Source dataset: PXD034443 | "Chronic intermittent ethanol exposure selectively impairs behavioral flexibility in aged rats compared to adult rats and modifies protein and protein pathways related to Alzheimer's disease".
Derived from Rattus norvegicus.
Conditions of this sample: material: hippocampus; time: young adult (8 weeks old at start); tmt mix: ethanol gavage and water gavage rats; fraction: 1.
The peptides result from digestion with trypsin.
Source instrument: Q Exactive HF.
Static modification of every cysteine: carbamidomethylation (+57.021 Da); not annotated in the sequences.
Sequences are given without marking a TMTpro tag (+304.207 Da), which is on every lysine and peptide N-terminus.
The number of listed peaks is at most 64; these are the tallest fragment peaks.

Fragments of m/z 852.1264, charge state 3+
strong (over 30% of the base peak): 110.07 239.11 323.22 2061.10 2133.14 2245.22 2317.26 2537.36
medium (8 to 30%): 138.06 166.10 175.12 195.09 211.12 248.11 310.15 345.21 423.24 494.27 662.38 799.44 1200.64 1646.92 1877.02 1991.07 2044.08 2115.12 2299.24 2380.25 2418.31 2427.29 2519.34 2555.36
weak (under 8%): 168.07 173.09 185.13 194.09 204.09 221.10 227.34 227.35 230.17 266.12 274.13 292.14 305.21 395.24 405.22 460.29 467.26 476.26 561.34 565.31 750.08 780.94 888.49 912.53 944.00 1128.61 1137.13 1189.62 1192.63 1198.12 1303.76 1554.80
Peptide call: HTALAANTQSQQSIHTTTLAR
Confidence in the match: 0.90
Chemical formula: C101[13C]7H181N33[15N]2O36
Observed mass: 2553.357 Da
Ion assignments: 110.07 [H immonium], 175.12 [y1+], 305.21 [cleaved tag], 460.29 [y4+], 561.34 [y5+], 662.38 [y6+], 799.44 [y7+], 912.53 [y8+], 1554.80 [y14-NH3+], 2380.25 [b20+]